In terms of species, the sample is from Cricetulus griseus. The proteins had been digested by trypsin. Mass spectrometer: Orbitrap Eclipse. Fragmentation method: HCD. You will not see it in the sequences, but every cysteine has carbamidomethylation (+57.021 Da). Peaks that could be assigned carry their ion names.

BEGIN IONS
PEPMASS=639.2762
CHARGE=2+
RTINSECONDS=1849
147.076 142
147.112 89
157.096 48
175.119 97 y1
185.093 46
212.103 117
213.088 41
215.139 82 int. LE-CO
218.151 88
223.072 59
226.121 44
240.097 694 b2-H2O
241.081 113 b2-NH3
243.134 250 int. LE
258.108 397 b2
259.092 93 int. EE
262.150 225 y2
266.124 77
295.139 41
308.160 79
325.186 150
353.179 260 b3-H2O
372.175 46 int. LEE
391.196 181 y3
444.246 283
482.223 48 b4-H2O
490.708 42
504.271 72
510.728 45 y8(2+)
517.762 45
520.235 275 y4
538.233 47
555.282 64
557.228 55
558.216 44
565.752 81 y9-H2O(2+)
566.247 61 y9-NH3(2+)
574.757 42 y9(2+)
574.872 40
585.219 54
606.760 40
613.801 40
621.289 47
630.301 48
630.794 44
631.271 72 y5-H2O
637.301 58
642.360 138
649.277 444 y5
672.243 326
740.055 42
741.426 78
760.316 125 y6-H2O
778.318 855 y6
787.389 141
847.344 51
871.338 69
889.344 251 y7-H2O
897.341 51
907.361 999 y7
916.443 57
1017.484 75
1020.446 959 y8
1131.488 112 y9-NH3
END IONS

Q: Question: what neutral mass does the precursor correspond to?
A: 1276.538 Da. Working: subtract the proton mass 1.00728 from the m/z, then multiply by 2.

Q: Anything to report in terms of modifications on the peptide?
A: No, none.

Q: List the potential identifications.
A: EQLEEEEESR
Estimated confidence: 0.99

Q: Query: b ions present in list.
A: b2.

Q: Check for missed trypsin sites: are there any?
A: Count: 0.